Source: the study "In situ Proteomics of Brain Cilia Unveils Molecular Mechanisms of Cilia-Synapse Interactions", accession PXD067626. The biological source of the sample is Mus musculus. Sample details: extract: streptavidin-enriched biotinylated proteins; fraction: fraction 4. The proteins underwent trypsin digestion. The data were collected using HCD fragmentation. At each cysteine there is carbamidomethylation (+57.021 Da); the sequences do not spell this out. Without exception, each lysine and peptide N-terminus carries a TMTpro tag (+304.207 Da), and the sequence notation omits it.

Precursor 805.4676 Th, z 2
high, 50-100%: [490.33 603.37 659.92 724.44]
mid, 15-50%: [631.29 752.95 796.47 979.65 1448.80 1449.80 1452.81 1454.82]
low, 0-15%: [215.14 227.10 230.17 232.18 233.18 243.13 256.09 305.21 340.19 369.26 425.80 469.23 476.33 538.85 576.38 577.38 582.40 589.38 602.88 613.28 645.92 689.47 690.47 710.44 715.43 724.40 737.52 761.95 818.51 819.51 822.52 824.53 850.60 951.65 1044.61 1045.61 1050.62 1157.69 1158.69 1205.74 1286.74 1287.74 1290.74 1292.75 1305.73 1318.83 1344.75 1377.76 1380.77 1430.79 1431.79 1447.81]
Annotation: 631.29 is y6; 737.52 is b1; 850.60 is b2; 979.65 is b3; 538.85 is b4(2+); 1205.74 is b5; 603.37 is b5(2+); 1318.83 is b6; 659.92 is b6(2+); 724.44 is b7(2+); 752.95 is b8(2+); 613.28 is y6-H2O; 715.43 is b7-H2O(2+); 951.65 is a3; 796.47 is precursor-H2O(2+); 215.14 is internal-IE-CO; 227.10 is internal-EP; 243.13 is internal-IE; 340.19 is internal-IEP; 469.23 is internal-IEPE; 305.21 is tag ion
Best hit: KIEPELEGS - 0.99
PTMs: only the fixed ones
Elemental formula: C59[13C]14H122N12[15N]4O23
Calculated mass: 1608.9220 Da
Precursor error: -0.8 ppm
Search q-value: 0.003
Source protein: Glucose-6-phosphate isomerase (Gpi, P06745)
Taxon: Mus musculus
Specificity: one end was not made by the enzyme